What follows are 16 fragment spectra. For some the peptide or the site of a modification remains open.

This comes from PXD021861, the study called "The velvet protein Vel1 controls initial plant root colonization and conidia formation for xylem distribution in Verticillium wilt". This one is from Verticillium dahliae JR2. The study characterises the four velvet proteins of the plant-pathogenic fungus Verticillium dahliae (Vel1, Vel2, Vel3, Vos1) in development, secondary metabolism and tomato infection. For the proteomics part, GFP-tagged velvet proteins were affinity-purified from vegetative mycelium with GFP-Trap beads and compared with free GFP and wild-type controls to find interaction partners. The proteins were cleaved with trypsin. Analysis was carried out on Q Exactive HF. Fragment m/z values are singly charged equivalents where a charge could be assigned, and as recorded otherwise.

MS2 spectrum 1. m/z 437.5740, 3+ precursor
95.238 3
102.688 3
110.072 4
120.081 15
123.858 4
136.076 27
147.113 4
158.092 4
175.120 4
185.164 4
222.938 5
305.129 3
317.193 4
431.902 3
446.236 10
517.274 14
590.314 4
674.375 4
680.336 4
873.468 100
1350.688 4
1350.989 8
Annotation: 175.120 (y1) | 317.193 (y3) | 446.236 (y4) | 517.274 (y5) | 680.336 (y6) | 158.092 (y1-NH3) | 590.314 (y11-H2O(2+)) | 185.164 (a2) | 431.902 (p-NH3(3+)) | 136.076 (imm Y)
Hits:
1. LVVYGVYAEAAR [highly likely, 90%]
Observed mass: 1309.700 Da

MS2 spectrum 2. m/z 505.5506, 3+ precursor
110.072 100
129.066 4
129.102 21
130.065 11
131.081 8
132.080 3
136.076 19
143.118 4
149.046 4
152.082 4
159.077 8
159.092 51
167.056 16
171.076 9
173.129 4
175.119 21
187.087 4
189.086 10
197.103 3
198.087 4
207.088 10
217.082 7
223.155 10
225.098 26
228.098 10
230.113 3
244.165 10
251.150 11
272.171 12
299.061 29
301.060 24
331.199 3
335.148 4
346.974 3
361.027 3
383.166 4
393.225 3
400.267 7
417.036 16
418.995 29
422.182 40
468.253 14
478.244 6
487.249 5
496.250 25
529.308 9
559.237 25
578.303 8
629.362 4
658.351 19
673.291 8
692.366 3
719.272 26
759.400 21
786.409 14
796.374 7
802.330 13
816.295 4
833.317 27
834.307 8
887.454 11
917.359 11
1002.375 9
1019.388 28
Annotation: 175.119 (y1) | 335.148 (y2) | 422.182 (y3) | 559.237 (y4) | 719.272 (y5) | 833.317 (y6) | 1019.388 (y7) | 225.098 (b2) | 383.166 (b4) | 496.250 (b5) | 796.374 (b7) | 816.295 (y6-NH3) | 1002.375 (y7-NH3) | 207.088 (b2-H2O) | 478.244 (b5-H2O) | 197.103 (a2) | 468.253 (a5) | 131.081 (int TG-CO) | 159.077 (int TG) | 171.076 (int ST-H2O) | 189.086 (int ST) | 110.072 (imm H) | 159.092 (imm W)
Hits:
1. HSTGIWNC[+57.0215]HSC[+57.0215]R [almost certain, 99%]
Observed mass: 1513.630 Da

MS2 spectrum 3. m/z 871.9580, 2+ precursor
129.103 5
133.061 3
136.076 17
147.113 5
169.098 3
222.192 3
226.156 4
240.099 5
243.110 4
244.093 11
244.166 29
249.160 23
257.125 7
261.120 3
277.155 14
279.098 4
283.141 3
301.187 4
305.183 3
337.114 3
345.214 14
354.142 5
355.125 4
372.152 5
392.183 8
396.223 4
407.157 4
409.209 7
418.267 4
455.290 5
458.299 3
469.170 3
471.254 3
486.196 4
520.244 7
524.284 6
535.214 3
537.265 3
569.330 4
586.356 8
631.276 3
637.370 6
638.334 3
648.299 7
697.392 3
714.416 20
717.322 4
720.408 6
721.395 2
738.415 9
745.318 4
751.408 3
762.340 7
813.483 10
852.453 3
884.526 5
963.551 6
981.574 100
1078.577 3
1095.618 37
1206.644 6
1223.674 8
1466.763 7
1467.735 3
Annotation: 147.113 (y1) | 244.166 (y2) | 345.214 (y3) | 458.299 (y4) | 586.356 (y5) | 714.416 (y6) | 813.483 (y7) | 884.526 (y8) | 981.574 (y9) | 1095.618 (y10) | 1223.674 (y11) | 1466.763 (y13) | 277.155 (b2) | 392.183 (b3) | 520.244 (b4) | 648.299 (b5) | 762.340 (b6) | 129.103 (y1-H2O) | 226.156 (y2-H2O) | 569.330 (y5-NH3) | 697.392 (y6-NH3) | 1206.644 (y11-NH3) | 631.276 (b5-NH3) | 745.318 (b6-NH3) | 249.160 (a2) | 169.098 (int PA) | 243.110 (int QN) | 244.093 (int DQ) | 257.125 (int QQ) | 279.098 (int YD) | 283.141 (int NPA) | 372.152 (int DQQ) | 396.223 (int PAVQ) | 407.157 (int YDQ) | 471.254 (int QQLT) | 486.196 (int DQQN) | 524.284 (int PAVQQ) | 535.214 (int YDQQ) | 637.370 (int PAVQQL) | 136.076 (imm Y)
Hits:
1. LYDQQNPAVQQLTPK [almost certain, 99%]
Observed mass: 1741.901 Da

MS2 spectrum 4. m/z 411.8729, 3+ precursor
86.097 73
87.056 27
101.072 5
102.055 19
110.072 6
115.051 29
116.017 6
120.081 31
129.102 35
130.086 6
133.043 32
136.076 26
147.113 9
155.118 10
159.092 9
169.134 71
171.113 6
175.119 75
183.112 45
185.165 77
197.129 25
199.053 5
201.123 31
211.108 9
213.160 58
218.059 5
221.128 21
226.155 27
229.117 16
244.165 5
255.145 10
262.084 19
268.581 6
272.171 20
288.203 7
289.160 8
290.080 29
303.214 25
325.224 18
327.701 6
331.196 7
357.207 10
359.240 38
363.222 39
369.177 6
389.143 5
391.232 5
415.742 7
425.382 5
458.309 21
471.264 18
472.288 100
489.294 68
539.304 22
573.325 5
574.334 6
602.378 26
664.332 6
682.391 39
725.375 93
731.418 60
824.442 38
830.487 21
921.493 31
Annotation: 175.119 (y1) | 303.214 (y2) | 489.294 (y3) | 602.378 (y4) | 731.418 (y5) | 830.487 (y6) | 115.051 (b2) | 357.207 (y5-H2O(2+)) | 471.264 (y7-H2O(2+)) | 87.056 (a2) | 86.097 (imm L/I) | 102.055 (imm E) | 133.043 (imm C(cam)) | 159.092 (imm W)
Hits:
1. GGC[+57.0215]EVEIWKR [almost certain, 99%]
Observed mass: 1232.597 Da

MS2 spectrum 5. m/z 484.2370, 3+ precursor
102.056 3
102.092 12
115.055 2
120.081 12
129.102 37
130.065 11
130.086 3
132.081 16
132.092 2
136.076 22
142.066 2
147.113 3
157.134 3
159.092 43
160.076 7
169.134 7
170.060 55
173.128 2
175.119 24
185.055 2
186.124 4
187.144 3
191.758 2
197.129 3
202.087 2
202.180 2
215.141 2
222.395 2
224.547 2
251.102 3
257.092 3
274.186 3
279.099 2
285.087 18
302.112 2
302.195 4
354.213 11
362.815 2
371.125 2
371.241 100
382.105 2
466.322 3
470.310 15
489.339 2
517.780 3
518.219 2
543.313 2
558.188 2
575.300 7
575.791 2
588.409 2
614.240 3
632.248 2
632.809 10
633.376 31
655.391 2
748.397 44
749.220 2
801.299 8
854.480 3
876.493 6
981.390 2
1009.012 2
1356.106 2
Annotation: 175.119 (y1) | 274.186 (y2) | 371.241 (y3) | 186.124 (y3(2+)) | 470.310 (y4) | 633.376 (y5) | 748.397 (y6) | 876.493 (y7) | 517.780 (y9(2+)) | 575.300 (y10(2+)) | 632.809 (y11(2+)) | 302.112 (b2) | 981.390 (b8) | 354.213 (y3-NH3) | 801.299 (b7-NH3) | 169.134 (int VP-CO) | 197.129 (int VP) | 251.102 (int DY-CO) | 279.099 (int DY) | 136.076 (imm Y) | 159.092 (imm W)
Hits:
1. WDDGTKDYVPVR [almost certain, 99%]
Observed mass: 1449.689 Da

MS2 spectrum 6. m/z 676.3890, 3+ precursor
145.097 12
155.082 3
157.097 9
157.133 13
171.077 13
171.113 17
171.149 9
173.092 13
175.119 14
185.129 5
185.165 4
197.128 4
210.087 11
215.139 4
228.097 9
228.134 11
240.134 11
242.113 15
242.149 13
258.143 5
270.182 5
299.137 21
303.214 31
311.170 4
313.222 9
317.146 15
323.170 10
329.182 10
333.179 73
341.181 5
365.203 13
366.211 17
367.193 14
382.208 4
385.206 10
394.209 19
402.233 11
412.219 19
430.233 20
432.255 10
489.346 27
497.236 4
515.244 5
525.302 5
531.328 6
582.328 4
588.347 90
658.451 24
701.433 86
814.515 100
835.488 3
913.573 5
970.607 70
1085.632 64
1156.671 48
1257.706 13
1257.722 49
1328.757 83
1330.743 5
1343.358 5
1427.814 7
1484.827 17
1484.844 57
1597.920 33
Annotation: 175.119 (y1) | 303.214 (y2) | 432.255 (y3) | 531.328 (y4) | 588.347 (y5) | 701.433 (y6) | 814.515 (y7) | 913.573 (y8) | 970.607 (y9) | 1085.632 (y10) | 1156.671 (y11) | 1257.722 (y12) | 1328.757 (y13) | 1427.814 (y14) | 1484.844 (y15) | 1597.920 (y16) | 171.113 (b2) | 258.143 (b3) | 430.233 (b5) | 240.134 (b3-H2O) | 341.181 (b4-H2O) | 412.219 (b5-H2O) | 525.302 (b6-H2O) | 582.328 (b7-H2O) | 402.233 (a5) | 145.097 (int TA-CO) | 155.082 (int TA-H2O) | 157.097 (int GV) | 157.133 (int AI-CO) | 173.092 (int TA) | 185.129 (int AI) | 228.134 (int GVA) | 242.149 (int AIG) | 270.182 (int IGV) | 317.146 (int GSTA) | 329.182 (int GVAT) | 385.206 (int DGVI)
Hits:
1. LGSTAIGVATADGVILGVEKR [almost certain, 99%]
Observed mass: 2026.145 Da

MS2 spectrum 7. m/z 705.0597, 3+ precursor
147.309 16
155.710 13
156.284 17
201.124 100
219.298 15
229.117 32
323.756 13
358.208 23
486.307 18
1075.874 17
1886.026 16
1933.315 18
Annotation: 358.208 (y4) | 486.307 (y5) | 229.117 (b2) | 201.124 (a2)
Hits:
1. DLAYTPVWILDLQVKPGGK [about even, 60%]
Observed mass: 2112.157 Da

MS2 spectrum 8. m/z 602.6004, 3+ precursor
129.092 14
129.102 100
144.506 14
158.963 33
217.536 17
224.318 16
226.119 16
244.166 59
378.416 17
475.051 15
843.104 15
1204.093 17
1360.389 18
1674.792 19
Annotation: 244.166 (y2) | 129.102 (y1-H2O) | 226.119 (b2-H2O)
Hits:
1. KDPDAM[+15.9949]ETDNKDDAPK [about even, 60%]
Observed mass: 1804.779 Da

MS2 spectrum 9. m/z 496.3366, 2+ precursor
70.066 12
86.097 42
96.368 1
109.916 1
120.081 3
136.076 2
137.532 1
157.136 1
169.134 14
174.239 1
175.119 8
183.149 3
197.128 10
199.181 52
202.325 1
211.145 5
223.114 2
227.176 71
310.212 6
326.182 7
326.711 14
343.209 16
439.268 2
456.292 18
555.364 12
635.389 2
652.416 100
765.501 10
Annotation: 175.119 (y1) | 343.209 (y3) | 456.292 (y4) | 555.364 (y5) | 652.416 (y6) | 326.711 (y6(2+)) | 765.501 (y7) | 227.176 (b2) | 326.182 (y3-NH3) | 439.268 (y4-NH3) | 635.389 (y6-NH3) | 199.181 (a2) | 169.134 (int PV-CO) | 183.149 (int LP-CO) | 197.128 (int PV) | 211.145 (int LP) | 310.212 (int LPV) | 70.066 (imm P) | 86.097 (imm L/I)
Hits:
1. ILLPVLPAR [almost certain, 99%]
Observed mass: 990.659 Da

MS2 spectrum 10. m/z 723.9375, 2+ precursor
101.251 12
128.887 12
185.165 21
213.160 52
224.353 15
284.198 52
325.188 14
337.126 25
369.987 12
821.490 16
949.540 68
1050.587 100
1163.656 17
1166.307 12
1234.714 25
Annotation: 821.490 (y7) | 949.540 (y9) | 1050.587 (y10) | 1163.656 (y11) | 1234.714 (y12) | 213.160 (b2) | 284.198 (b3) | 185.165 (a2)
Hits:
1. VLALTGATLFLTAR [highly likely, 90%]
Observed mass: 1445.860 Da

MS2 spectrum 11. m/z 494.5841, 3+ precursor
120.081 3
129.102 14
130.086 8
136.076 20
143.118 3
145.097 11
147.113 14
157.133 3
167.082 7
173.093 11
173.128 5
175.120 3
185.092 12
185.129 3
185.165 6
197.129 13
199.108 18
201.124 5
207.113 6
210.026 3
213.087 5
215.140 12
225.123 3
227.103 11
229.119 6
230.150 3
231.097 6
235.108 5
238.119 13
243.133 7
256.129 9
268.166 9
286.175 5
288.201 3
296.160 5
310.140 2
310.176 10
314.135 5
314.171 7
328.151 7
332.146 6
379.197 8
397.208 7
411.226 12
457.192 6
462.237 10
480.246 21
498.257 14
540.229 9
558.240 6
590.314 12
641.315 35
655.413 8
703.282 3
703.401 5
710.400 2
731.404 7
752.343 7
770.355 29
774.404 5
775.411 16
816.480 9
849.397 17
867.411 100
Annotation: 147.113 (y1) | 310.176 (y2) | 411.226 (y3) | 641.315 (y5) | 770.355 (y6) | 867.411 (y7) | 243.133 (b2) | 314.171 (b3) | 129.102 (y1-H2O) | 130.086 (y1-NH3) | 752.343 (y6-H2O) | 849.397 (y7-H2O) | 225.123 (b2-H2O) | 296.160 (b3-H2O) | 397.208 (b4-H2O) | 498.257 (b5-H2O) | 215.140 (a2) | 286.175 (a3) | 145.097 (int AT-CO) | 157.133 (int LA-CO) | 173.093 (int AT) | 173.128 (int TV-CO) | 185.129 (int LA) | 197.129 (int VP) | 199.108 (int PE-CO) | 201.124 (int TV) | 213.087 (int ET-H2O) | 227.103 (int PE) | 231.097 (int ET) | 310.140 (int PET-H2O) | 314.135 (int TET-H2O) | 328.151 (int PET) | 332.146 (int TET) | 457.192 (int PETE) | 558.240 (int PETET) | 136.076 (imm Y)
Hits:
1. ELATTVPETETYK [almost certain, 99%]
Observed mass: 1480.730 Da

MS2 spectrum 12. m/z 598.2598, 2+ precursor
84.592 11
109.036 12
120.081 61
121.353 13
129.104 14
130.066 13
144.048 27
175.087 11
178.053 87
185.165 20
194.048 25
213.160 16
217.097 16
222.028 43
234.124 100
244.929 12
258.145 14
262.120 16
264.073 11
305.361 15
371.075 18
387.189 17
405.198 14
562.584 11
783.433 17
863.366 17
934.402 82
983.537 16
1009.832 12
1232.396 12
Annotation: 405.198 (y3) | 863.366 (y7) | 934.402 (y8) | 262.120 (b2) | 129.104 (y1-H2O) | 258.145 (y2-H2O) | 387.189 (y3-H2O) | 234.124 (a2) | 120.081 (imm F)
Hits:
1. NFADDEVEEK [highly likely, 90%]
Observed mass: 1194.505 Da

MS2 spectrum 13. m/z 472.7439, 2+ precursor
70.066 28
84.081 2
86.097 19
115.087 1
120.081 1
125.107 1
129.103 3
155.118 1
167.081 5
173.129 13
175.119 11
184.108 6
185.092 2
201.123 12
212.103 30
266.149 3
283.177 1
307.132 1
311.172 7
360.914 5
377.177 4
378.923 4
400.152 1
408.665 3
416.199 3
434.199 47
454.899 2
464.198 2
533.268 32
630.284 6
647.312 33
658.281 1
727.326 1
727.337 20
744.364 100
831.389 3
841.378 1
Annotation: 175.119 (y1) | 377.177 (y3) | 434.199 (y4) | 533.268 (y5) | 647.312 (y6) | 744.364 (y7) | 831.389 (y8) | 416.199 (y8(2+)) | 201.123 (b2) | 630.284 (y6-NH3) | 727.337 (y7-NH3) | 173.129 (a2) | 167.081 (int SP-H2O) | 184.108 (int PN-CO) | 185.092 (int SP) | 212.103 (int PN) | 311.172 (int PNV) | 70.066 (imm P) | 86.097 (imm L/I)
Hits:
1. LSPNVGSDR [almost certain, 99%]
Observed mass: 943.473 Da

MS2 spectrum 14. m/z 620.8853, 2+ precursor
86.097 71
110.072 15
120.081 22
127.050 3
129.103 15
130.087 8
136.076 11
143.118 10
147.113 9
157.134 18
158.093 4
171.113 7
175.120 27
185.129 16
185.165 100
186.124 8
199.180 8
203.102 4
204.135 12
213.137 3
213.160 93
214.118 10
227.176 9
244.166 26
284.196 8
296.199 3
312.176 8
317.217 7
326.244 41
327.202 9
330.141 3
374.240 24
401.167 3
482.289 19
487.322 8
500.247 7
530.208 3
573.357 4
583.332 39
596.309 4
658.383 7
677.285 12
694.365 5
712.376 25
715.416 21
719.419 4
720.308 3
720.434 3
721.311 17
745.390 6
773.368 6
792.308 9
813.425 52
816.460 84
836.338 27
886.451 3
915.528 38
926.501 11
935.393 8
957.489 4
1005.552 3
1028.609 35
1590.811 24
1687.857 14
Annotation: 147.113 (y1) | 204.135 (y2) | 317.217 (y3) | 374.240 (y4) | 487.322 (y5) | 658.383 (y7) | 715.416 (y8) | 816.460 (y9) | 915.528 (y10) | 1028.609 (y11) | 213.160 (b2) | 326.244 (b3) | 129.103 (y1-H2O) | 130.087 (y1-NH3) | 186.124 (y2-H2O) | 185.165 (a2) | 143.118 (int IG-CO) | 171.113 (int IG) | 199.180 (int IL-CO) | 227.176 (int IL) | 284.196 (int IGI) | 330.141 (int TGGN) | 86.097 (imm L/I)
Hits:
1. VILVTGGNIGIGK [almost certain, 99%]
Observed mass: 1239.756 Da

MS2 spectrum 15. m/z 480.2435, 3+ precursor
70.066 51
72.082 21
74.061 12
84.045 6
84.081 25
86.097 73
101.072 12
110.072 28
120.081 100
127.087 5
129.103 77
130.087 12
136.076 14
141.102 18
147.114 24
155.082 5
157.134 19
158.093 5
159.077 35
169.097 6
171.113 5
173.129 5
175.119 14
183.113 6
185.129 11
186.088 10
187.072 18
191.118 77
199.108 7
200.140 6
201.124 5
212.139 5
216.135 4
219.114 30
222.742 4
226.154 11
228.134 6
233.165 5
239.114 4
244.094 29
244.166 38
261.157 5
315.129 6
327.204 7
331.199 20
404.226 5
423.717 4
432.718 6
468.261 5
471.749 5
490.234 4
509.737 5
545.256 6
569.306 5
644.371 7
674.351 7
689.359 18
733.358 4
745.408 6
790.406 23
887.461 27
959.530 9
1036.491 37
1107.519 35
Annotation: 147.114 (y1) | 74.061 (y1(2+)) | 244.166 (y2) | 331.199 (y3) | 468.261 (y4) | 569.306 (y5) | 432.718 (y8(2+)) | 490.234 (y9(2+)) | 1036.491 (y10) | 1107.519 (y11) | 219.114 (b2) | 733.358 (b8) | 129.103 (y1-H2O) | 130.087 (y1-NH3) | 226.154 (y2-H2O) | 423.717 (y8-H2O(2+)) | 509.737 (y10-H2O(2+)) | 545.256 (y11-H2O(2+)) | 191.118 (a2) | 157.134 (int LA-CO) | 159.077 (int AS) | 185.129 (int LA) | 187.072 (int DA) | 239.114 (int HT) | 244.094 (int AGD) | 315.129 (int AGDA) | 70.066 (imm P) | 84.081 (imm K-NH3) | 86.097 (imm L/I) | 110.072 (imm H) | 120.081 (imm F)
Hits:
1. AFLAGDASHTHSPK [highly likely, 90%]
Observed mass: 1437.709 Da

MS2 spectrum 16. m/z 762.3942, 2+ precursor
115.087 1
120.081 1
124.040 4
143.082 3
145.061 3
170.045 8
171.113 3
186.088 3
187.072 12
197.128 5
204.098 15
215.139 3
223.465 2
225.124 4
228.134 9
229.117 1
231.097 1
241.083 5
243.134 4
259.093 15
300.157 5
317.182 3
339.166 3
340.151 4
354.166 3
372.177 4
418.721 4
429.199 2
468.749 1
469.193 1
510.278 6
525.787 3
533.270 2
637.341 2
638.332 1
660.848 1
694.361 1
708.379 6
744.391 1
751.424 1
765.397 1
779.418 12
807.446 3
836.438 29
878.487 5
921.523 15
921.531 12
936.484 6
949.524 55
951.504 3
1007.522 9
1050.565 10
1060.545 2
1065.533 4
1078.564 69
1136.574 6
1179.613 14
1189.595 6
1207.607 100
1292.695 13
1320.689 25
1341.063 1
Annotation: 204.098 (y2) | 317.182 (y3) | 143.082 (b2) | 510.278 (b6) | 708.379 (b8) | 779.418 (b9) | 836.438 (b10) | 418.721 (b10(2+)) | 949.524 (b11) | 1078.564 (b12) | 1207.607 (b13) | 1320.689 (b14) | 660.848 (b14(2+)) | 186.088 (y2-H2O) | 187.072 (y2-NH3) | 300.157 (y3-NH3) | 429.199 (y4-NH3) | 1060.545 (b12-H2O) | 1189.595 (b13-H2O) | 115.087 (a2) | 751.424 (a9) | 921.531 (a11) | 1050.565 (a12) | 1179.613 (a13) | 1292.695 (a14) | 171.113 (int GL) | 215.139 (int LE-CO) | 225.124 (int LE-H2O) | 228.134 (int LN) | 231.097 (int EE-CO) | 241.083 (int EE-H2O) | 243.134 (int LE) | 259.093 (int EE) | 354.166 (int LEE-H2O) | 372.177 (int LEE)
Hits:
1. AAGGPRPTAGLEELNA [almost certain, 99%]
Observed mass: 1522.774 Da